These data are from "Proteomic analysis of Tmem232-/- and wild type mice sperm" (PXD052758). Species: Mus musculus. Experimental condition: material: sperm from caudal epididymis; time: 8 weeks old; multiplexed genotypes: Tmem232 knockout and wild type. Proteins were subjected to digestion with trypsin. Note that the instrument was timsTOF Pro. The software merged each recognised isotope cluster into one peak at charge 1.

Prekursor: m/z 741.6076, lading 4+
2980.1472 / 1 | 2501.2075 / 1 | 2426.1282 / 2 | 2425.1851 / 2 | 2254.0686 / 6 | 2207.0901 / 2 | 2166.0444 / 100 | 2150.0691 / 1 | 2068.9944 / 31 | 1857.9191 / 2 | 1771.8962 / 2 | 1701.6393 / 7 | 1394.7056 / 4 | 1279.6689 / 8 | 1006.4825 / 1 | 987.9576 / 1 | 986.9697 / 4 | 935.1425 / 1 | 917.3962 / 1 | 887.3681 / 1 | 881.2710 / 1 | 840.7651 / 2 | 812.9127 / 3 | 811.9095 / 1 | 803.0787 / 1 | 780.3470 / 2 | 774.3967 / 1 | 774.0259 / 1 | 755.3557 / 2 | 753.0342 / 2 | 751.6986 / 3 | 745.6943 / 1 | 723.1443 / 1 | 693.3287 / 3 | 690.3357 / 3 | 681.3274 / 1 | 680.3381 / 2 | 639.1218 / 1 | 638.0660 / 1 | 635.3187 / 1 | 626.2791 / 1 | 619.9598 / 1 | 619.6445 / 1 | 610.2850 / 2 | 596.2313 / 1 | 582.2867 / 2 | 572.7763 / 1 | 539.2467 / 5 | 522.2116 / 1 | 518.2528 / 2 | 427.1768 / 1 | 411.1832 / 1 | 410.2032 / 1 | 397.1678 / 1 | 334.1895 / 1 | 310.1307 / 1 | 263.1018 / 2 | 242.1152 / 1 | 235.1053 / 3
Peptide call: DFYLATSPPDSFLDDHHLTRPHPER, 99%
Formula: C133H191N37O41 | Calculated monoisotopic mass: 2962.3998 Da | Error: +0.5 ppm | Intensity explained: 72% | Order not shown by the fragments: D1-F2, Y3-L4, P9-D10, S11-F12, H16-R20, H22-R25
Assigned peaks:
* 635.3187 = y5
* 1279.6689 = y10
* 1394.7056 = y11
* 755.3557 = y12++
* 811.9095 = y13++
* 619.6445 = y15+++
* 2068.9944 = y17
* 690.3357 = y17+++
* 2166.0444 = y18
* 751.6986 = y19+++
* 2425.1851 = y21
* 263.1018 = b2
* 539.2467 = b4
* 610.2850 = b5
* 2426.1282 = b21
* 774.3967 = y6-NH3
* 693.3287 = b6-H2O
* 780.3470 = b7-H2O
* 235.1053 = a2
* 397.1678 = SPPD internal